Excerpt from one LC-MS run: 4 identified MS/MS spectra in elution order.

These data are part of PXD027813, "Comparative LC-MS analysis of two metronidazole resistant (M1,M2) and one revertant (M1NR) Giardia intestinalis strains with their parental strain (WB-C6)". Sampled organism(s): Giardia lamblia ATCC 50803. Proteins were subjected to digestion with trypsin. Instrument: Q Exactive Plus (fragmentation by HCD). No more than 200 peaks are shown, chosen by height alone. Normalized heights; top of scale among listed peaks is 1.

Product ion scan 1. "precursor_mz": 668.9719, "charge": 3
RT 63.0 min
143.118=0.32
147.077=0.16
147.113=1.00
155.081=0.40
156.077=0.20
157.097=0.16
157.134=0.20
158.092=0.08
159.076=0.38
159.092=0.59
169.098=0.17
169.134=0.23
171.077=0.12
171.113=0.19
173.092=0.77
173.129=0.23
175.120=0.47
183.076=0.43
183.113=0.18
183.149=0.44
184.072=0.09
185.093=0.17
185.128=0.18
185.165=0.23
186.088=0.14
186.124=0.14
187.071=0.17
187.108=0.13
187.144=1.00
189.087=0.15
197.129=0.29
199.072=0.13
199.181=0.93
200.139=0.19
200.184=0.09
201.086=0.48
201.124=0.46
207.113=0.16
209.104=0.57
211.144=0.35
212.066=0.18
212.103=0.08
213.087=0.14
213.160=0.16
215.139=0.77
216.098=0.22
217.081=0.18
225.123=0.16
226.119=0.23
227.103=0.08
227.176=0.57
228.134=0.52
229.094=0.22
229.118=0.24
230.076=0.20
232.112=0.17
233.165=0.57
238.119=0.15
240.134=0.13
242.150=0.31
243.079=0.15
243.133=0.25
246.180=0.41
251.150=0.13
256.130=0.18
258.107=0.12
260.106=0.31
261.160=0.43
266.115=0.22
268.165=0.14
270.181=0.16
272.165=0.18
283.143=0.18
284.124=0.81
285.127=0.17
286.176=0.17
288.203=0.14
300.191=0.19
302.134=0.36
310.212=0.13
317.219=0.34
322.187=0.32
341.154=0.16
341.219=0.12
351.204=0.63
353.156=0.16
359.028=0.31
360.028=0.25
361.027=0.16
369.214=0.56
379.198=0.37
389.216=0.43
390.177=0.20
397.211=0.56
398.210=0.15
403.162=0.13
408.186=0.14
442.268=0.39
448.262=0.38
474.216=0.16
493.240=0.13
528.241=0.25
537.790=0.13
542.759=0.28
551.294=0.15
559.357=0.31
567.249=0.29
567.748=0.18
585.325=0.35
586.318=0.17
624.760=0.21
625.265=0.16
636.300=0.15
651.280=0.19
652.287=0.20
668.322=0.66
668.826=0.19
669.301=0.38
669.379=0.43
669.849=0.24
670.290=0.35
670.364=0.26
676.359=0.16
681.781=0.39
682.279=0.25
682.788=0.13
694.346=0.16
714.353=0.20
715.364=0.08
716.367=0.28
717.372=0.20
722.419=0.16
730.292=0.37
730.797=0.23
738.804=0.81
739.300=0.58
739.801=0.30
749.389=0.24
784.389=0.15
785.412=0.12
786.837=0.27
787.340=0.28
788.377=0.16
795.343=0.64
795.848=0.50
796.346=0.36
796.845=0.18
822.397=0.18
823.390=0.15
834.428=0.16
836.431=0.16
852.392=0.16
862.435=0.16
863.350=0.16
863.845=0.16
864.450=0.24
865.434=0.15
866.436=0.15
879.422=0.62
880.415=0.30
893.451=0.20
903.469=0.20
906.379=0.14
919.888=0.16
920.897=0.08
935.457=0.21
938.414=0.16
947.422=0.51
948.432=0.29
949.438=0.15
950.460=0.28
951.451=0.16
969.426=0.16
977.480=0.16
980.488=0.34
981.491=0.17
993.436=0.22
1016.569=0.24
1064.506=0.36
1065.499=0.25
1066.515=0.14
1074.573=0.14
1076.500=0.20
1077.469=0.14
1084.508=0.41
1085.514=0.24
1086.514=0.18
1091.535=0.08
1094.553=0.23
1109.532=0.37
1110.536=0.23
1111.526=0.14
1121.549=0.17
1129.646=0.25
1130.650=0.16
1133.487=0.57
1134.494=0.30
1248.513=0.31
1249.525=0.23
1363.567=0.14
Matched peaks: 147.113 [y1 +K]; 246.180 [y2 +V]; 317.219 [y3 +A]; 448.262 [y4 +M]; 585.325 [y5 +H]; 947.422 [y8 +C[Carbamidomethyl]AM]; 474.216 [y8^2+]; 1133.487 [y10 +GE]; 567.249 [y10^2+]; 1248.513 [y11 +D]; 624.760 [y11^2+]; 681.781 [y12^2+ +N]; 738.804 [y13^2+ +N]; 795.343 [y14^2+ +L]; 201.086 [b2 +EA]; 302.134 [b3 +T]; 300.191 [y3-17]; 730.292 [y13-17^2+]; 786.837 [y14-17^2+]; 183.076 [b2-18]; 284.124 [b3-18]; 397.211 [b4-18]; 173.092 [a2]; 268.165 [ATL-18 internal]; 286.176 [ATL internal]; 341.219 [LLN internal]; 442.268 [TLLN internal]; 285.127 [b3-18 M+1]; 398.210 [b4-18 M+1]; 567.748 [y10^2+ M+1]; 625.265 [y11^2+ M+1]; 682.279 [y12^2+ M+1]; 730.797 [y13-17^2+ M+1]; 739.300 [y13^2+ M+1]; 739.801 [y13^2+ M+2]; 787.340 [y14-17^2+ M+1]; 795.848 [y14^2+ M+1]; 796.346 [y14^2+ M+2]; 796.845 [y14^2+ M+3]; 948.432 [y8 M+1]; 949.438 [y8 M+2]; 1134.494 [y10 M+1]; 1249.525 [y11 M+1]
Candidate sequences:
* EATLLNNDGEC[Carbamidomethyl]AMHMAVK picked at isotope +1 [very high]

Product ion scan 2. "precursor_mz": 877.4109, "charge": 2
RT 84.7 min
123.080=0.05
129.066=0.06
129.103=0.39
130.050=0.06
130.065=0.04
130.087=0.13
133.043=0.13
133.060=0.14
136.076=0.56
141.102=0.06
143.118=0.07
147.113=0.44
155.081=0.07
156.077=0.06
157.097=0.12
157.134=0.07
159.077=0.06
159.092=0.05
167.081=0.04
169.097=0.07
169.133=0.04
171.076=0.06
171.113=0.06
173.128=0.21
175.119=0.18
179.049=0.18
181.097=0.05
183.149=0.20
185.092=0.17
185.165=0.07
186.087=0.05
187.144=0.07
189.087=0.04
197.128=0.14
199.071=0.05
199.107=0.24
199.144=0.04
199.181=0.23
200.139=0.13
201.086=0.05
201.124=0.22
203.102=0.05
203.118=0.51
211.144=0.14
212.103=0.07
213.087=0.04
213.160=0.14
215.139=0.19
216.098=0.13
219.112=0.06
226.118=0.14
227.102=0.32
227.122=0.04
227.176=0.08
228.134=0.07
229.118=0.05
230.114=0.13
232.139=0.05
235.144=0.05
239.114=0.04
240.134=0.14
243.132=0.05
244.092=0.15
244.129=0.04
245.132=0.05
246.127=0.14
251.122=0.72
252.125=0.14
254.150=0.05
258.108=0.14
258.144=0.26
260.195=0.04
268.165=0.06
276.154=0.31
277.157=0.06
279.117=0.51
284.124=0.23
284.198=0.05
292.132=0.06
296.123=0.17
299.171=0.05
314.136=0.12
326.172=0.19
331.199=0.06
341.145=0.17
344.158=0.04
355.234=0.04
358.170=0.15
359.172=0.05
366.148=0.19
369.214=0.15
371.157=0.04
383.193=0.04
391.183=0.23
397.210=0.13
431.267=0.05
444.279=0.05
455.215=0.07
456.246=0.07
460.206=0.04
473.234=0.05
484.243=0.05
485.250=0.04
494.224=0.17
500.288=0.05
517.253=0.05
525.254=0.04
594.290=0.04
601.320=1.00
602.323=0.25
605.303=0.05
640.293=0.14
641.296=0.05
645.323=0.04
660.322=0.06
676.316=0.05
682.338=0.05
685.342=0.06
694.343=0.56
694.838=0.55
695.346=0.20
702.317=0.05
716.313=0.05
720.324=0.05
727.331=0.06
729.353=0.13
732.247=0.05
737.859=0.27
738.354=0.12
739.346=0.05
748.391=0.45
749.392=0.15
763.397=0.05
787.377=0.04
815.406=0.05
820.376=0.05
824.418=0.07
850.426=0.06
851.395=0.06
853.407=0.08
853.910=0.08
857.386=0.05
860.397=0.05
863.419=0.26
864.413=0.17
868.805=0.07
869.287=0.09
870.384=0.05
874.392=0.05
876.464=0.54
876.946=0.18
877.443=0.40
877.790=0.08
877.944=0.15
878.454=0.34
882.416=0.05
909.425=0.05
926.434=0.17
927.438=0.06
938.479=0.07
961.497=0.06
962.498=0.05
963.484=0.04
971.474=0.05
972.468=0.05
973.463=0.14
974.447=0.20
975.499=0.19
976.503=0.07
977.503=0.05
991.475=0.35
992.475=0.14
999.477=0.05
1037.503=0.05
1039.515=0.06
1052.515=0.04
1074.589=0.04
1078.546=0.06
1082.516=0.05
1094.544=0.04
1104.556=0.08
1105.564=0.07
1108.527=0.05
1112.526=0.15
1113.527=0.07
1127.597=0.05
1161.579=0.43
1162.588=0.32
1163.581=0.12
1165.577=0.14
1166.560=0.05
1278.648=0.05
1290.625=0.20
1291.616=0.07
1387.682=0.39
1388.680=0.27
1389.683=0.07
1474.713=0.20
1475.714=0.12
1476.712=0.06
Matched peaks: 147.113 [y1 +K]; 276.154 [y2 +E]; 391.183 [y3 +D]; 601.320 [y5 +PL]; 748.391 [y6 +F]; 863.419 [y7 +D]; 991.475 [y8 +Q]; 1104.556 [y9 +I]; 1161.579 [y10 +G]; 1290.625 [y11 +E]; 1387.682 [y12 +P]; 694.343 [y12^2+]; 1474.713 [y13 +S]; 737.859 [y13^2+]; 279.117 [b2 +FM]; 366.148 [b3 +S]; 129.103 [y1-18]; 130.087 [y1-17]; 258.144 [y2-18]; 973.463 [y8-18]; 974.447 [y8-17]; 685.342 [y12-18^2+]; 729.353 [y13-17^2+]; 251.122 [a2]; 143.118 [GI-28 internal]; 157.097 [SP-28 internal]; 167.081 [SP-18 internal]; 171.113 [GI internal]; 183.149 [PL-28 internal]; 185.092 [SP internal]; 199.107 [PE-28 internal]; 201.124 [LD-28 internal]; 211.144 [PL internal]; 216.098 [QD-28 internal]; 227.102 [PE internal]; 229.118 [LD internal]; 244.092 [QD internal]; 284.124 [PEG internal]; 296.123 [SPE-18 internal]; 299.171 [GIQ internal]; 314.136 [SPE internal]; 326.172 [PLD internal]; 371.157 [SPEG internal]; 397.210 [PEGI internal]; 455.215 [PLDE internal]; 640.293 [PEGIQD internal]; 252.125 [a2 M+1]; 277.157 [y2 M+1]; 602.323 [y5 M+1]; 641.296 [PEGIQD internal M+1]; 694.838 [y12^2+ M+1]; 695.346 [y12^2+ M+2]; 738.354 [y13^2+ M+1]; 749.392 [y6 M+1]; 992.475 [y8 M+1]; 1105.564 [y9 M+1]; 1162.588 [y10 M+1]; 1388.680 [y12 M+1]; 1389.683 [y12 M+2]; 1475.714 [y13 M+1]; 1476.712 [y13 M+2]
Candidate sequences:
* FMSPEGIQDFPLDEK picked at isotope +1 [very high]

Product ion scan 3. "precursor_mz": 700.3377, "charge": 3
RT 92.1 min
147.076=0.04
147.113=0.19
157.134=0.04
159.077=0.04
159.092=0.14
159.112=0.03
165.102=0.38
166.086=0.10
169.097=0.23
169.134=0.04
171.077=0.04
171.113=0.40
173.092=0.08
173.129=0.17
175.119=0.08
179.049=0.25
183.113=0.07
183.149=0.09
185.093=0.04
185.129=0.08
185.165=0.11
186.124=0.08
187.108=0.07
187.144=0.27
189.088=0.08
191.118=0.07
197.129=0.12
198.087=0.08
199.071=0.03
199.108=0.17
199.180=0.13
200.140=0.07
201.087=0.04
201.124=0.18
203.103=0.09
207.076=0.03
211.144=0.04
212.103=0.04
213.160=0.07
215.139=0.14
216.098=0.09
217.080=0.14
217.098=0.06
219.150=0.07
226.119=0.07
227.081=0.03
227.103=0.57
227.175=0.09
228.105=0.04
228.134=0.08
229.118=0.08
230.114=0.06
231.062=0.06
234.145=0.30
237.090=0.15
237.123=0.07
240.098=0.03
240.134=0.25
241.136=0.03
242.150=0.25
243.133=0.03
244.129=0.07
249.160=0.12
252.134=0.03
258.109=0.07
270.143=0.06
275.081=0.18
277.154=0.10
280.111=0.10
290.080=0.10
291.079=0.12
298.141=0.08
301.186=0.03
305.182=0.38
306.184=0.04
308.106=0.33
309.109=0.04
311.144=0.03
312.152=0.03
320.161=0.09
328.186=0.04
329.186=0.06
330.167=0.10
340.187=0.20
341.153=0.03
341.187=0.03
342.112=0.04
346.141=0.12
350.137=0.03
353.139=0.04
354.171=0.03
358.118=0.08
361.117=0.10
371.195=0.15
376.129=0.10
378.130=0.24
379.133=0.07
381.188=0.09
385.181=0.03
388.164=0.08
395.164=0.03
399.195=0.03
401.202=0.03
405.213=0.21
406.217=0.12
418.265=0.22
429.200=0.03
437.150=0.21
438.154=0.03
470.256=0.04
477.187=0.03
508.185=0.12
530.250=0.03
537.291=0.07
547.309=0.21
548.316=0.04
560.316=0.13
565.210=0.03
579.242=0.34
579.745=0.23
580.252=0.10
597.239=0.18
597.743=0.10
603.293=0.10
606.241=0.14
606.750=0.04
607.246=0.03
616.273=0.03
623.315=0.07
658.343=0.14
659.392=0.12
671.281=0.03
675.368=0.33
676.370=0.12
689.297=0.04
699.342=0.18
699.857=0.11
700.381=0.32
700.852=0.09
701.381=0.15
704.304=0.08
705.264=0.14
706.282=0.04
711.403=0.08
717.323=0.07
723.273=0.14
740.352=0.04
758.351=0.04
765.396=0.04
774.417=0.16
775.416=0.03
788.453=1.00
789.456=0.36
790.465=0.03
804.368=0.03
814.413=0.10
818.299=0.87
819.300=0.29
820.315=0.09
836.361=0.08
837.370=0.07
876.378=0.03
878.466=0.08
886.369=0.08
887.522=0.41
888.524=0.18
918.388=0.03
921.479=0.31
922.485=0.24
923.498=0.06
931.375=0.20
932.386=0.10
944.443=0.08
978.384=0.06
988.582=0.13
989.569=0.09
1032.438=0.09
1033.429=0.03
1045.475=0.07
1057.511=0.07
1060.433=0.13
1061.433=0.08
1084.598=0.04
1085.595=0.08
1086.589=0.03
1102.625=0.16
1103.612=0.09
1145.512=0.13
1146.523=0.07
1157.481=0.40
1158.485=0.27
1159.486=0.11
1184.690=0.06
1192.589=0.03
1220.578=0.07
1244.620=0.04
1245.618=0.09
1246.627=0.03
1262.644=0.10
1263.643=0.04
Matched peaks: 147.113 [y1 +K]; 234.145 [y2 +S]; 305.182 [y3 +A]; 418.265 [y4 +I]; 547.309 [y5 +E]; 675.368 [y6 +Q]; 788.453 [y7 +L]; 887.522 [y8 +V]; 1262.644 [y11 +C[Carbamidomethyl]NT]; 308.106 [b2 +FC[Carbamidomethyl]]; 437.150 [b3 +E]; 508.185 [b4 +A]; 565.210 [b5 +G]; 723.273 [b7 +TG]; 836.361 [b8 +L]; 201.124 [y4-17^2+]; 658.343 [y6-17]; 329.186 [y6-18^2+]; 1084.598 [y10-18]; 1245.618 [y11-17]; 623.315 [y11-17^2+]; 705.264 [b7-18]; 978.384 [b9-18]; 280.111 [a2]; 198.087 [GTG-18 internal]; 212.103 [AGT-18 internal]; 216.098 [GTG internal]; 230.114 [AGT internal]; 240.098 [EAG-18 internal]; 258.109 [EAG internal]; 358.118 [C[Carbamidomethyl]NT-18 internal]; 361.117 [C[Carbamidomethyl]EA internal]; 371.195 [LQE internal]; 376.129 [C[Carbamidomethyl]NT internal]; 388.164 [LC[Carbamidomethyl]N internal]; 401.202 [EIAS internal]; 306.184 [y3 M+1]; 309.109 [b2 M+1]; 438.154 [b3 M+1]; 548.316 [y5 M+1]; 676.370 [y6 M+1]; 789.456 [y7 M+1]; 790.465 [y7 M+2]; 837.370 [b8 M+1]; 888.524 [y8 M+1]; 1085.595 [y10-18 M+1]; 1086.589 [y10-18 M+2]; 1246.627 [y11-17 M+1]; 1263.643 [y11 M+1]
Candidate sequences:
* FC[Carbamidomethyl]EAGTGLC[Carbamidomethyl]NTVLQEIASK picked at isotope +1 [very high]

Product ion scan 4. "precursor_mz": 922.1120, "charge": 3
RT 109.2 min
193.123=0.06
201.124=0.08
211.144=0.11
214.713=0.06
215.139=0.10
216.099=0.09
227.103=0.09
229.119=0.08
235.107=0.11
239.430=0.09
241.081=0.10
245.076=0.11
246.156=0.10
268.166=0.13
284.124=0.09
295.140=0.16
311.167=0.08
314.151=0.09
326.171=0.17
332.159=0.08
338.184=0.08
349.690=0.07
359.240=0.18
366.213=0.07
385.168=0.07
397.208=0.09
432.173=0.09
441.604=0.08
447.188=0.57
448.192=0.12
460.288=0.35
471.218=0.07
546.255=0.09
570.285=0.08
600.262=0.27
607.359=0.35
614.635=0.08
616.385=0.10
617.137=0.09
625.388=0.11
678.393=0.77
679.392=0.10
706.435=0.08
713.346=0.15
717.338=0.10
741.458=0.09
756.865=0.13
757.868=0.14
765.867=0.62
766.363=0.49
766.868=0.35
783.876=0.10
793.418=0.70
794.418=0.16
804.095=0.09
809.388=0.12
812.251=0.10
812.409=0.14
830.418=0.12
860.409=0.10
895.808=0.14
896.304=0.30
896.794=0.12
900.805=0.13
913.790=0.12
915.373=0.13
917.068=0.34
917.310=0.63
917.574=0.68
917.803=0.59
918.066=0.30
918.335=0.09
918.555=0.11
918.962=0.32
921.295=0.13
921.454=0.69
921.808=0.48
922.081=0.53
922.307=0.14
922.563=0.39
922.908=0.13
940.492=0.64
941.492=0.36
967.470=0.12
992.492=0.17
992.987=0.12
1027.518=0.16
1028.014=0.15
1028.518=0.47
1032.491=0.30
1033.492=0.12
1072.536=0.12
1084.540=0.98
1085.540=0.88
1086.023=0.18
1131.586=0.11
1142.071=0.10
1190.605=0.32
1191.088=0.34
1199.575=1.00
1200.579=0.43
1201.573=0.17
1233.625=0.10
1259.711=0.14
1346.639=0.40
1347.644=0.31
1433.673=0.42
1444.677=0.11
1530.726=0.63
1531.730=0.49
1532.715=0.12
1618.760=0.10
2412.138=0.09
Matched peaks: 246.156 [y2 +AR]; 359.240 [y3 +L]; 460.288 [y4 +T]; 607.359 [y5 +F]; 678.393 [y6 +A]; 793.418 [y7 +D]; 397.208 [y7^2+]; 940.492 [y8 +F]; 1027.518 [y9 +S]; 1084.540 [y10 +G]; 1199.575 [y11 +D]; 1346.639 [y12 +F]; 1433.673 [y13 +S]; 1530.726 [y14 +P]; 765.867 [y14^2+]; 809.388 [y15^2+ +S]; 717.338 [b7]; 830.418 [b8 +I]; 1032.491 [b10 +SD]; 756.865 [y14-18^2+]; 268.166 [b3-18]; 570.285 [b6-18]; 812.409 [b8-18]; 201.124 [IS internal]; 215.139 [TL internal]; 216.099 [SQ internal]; 229.119 [DL internal]; 235.107 [SF internal]; 314.151 [PSF-18 internal]; 332.159 [PSF internal]; 432.173 [SSQE internal]; 447.188 [PSFD internal]; 448.192 [PSFD internal M+1]; 679.392 [y6 M+1]; 766.363 [y14^2+ M+1]; 766.868 [y14^2+ M+2]; 794.418 [y7 M+1]; 941.492 [y8 M+1]; 1028.518 [y9 M+1]; 1033.492 [b10 M+1]; 1085.540 [y10 M+1]; 1200.579 [y11 M+1]; 1201.573 [y11 M+2]; 1347.644 [y12 M+1]; 1531.730 [y14 M+1]
Candidate sequences:
* VSVSSQEISDLSPSFDGSFDAFTLAR picked at isotope +2 [very high]